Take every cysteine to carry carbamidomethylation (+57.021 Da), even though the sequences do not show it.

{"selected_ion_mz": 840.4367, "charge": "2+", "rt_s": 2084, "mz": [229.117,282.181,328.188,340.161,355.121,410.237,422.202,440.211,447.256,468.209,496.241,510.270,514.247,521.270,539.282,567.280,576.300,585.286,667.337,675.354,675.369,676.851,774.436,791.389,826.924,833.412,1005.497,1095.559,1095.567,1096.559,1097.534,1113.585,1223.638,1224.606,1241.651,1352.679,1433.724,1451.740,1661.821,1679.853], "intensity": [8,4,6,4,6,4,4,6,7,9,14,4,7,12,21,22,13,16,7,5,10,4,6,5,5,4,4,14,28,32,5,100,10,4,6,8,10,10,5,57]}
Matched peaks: b2+ (229.117) | b3+ (328.188) | PQN internal (340.161) | y4+ (447.256) | b5+ (496.241) | a6+ (539.282) | b6+ (567.280) | y5+ (576.300) | PQNVVE internal (667.337) | y6+ (675.369) | y13++ (676.851) | y7+ (774.436) | b10+ (1005.497) | y10-H2O+ (1095.567) | y10-NH3+ (1096.559) | y10+ (1113.585) | y12-H2O+ (1223.638) | y12-NH3+ (1224.606) | y12+ (1241.651) | y13+ (1352.679) | y14-H2O+ (1433.724) | y14+ (1451.740) | prec+ (1679.853)
Peptide: DLVE[-18.0106]GAPQNVVENVSK (prob. 0.85); or anything else (prob. 0.15)
PTMs: dehydration on E4 | Matched intensity: 77% | Bond coverage: 9 of 15 | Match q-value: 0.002 | Protein's organism: Caulobacter vibrioides | Order taken from the database: D1-L2, P7-N9, N13-K16

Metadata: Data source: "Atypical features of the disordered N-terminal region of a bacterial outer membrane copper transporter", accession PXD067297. The sample was taken from Caulobacter vibrioides NA1000. Experimental condition: strain: NA1000; medium: PYE. The peptides result from digestion with trypsin. The mass spectrometer used for acquisition was timsTOF Pro.